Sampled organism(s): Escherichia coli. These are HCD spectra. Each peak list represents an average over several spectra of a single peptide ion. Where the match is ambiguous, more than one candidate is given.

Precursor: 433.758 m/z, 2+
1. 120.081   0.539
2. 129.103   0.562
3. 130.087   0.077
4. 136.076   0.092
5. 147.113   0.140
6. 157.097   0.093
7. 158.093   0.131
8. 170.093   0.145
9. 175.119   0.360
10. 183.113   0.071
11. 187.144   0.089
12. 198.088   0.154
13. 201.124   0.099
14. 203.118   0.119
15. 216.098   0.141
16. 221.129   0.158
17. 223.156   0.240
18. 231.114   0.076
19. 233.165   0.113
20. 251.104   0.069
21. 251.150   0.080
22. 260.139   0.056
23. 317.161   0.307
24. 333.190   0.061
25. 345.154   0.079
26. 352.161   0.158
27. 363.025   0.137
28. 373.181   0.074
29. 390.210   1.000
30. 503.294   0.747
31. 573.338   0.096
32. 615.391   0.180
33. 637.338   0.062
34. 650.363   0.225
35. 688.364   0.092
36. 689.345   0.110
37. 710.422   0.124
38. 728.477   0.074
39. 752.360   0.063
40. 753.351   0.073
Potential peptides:
  GVDVHVLK - 0.90
Modifications: none
Elemental formula: C39H67N11O11
Matched intensity: 14%
Residues whose order the peaks leave open: G1-V2, D3-L7
Annotated peaks: 147.11 is y1, 710.42 is y6, 157.10 is b2, 130.09 is y1-17, 129.10 is a2